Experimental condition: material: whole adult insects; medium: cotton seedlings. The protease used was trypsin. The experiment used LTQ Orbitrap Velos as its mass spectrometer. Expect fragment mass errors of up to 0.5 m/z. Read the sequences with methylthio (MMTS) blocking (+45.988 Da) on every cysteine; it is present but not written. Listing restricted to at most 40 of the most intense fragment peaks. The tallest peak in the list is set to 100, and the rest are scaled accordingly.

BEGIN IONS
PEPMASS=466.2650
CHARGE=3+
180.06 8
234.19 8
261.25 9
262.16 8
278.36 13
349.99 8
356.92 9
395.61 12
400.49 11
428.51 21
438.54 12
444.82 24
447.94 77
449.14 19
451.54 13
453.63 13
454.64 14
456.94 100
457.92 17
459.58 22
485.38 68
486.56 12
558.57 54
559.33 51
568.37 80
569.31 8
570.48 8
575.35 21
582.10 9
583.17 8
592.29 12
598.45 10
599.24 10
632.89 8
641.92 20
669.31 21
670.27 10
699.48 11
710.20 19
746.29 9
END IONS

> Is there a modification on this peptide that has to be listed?
Modifications to report: none.

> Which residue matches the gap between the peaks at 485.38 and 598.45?
Observed difference: 113.07. Matching residue: leucine or isoleucine (L/I). Residue mass: 113.08.

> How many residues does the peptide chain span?
The peptide has 14 residues.

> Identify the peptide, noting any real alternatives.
{"NDANAIVTLGPALK": "high"}

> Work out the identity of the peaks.
349.99 b7²⁺
428.51 y4
485.38 y5
486.56 y5 isotope
598.45 y6
632.89 y13-H2O²⁺
641.92 y13²⁺
699.48 y7

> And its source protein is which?
Superoxide dismutase (M4I1I7), residues 80 to 93; number of other genes with the same peptide: 1.

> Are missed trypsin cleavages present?
No.